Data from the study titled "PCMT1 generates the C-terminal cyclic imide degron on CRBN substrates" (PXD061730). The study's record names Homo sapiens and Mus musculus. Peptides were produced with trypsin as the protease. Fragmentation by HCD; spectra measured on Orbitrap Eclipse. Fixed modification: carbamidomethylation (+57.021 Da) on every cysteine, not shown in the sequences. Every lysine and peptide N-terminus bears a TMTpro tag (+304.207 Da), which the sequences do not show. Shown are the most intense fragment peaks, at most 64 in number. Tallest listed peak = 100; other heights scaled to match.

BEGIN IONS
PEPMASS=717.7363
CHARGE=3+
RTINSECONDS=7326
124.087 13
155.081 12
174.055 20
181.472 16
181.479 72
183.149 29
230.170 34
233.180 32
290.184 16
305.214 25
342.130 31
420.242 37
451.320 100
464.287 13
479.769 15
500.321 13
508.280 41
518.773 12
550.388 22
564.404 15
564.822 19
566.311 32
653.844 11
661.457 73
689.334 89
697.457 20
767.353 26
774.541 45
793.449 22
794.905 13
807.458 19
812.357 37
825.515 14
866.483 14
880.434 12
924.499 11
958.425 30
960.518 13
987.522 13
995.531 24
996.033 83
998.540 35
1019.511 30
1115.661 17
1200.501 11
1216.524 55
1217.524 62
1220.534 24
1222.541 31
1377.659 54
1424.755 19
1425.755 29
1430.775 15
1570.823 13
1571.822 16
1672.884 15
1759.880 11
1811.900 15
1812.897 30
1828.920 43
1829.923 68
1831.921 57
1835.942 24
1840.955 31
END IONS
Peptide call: DEW(+31.99)LRPEDLPIK (0.90)
Matched intensity: 32%
Measured neutral mass: 2150.187 Da
Fragment annotation: {"y1": 451.320, "y2": 564.404, "y3": 661.457, "y4": 774.541, "y7": 1115.661, "y11²⁺": 866.483, "b1": 420.242, "b3": 767.353, "b4": 880.434, "b5²⁺": 518.773, "b8": 1377.659, "b8²⁺": 689.334, "y10-NH3²⁺": 793.449, "b5-NH3": 1019.511, "internal-PED": 342.130, "whole tag": 305.214}